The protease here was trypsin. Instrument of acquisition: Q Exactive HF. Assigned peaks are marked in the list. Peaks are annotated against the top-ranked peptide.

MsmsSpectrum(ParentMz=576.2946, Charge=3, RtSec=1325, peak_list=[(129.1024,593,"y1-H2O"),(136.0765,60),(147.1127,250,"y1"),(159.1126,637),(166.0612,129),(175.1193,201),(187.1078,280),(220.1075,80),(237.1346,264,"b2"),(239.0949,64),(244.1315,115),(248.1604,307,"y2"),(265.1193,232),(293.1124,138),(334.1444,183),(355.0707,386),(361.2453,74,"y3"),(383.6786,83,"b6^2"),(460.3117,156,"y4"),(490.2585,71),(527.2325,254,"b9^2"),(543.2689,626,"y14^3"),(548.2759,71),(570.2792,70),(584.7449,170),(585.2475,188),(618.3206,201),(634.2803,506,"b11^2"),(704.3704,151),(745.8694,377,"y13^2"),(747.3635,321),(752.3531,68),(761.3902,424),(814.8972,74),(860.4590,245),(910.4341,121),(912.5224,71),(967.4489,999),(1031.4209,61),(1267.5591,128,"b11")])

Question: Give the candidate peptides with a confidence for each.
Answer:
1) VHEREN(+0.98)TGEVDVLTK	95%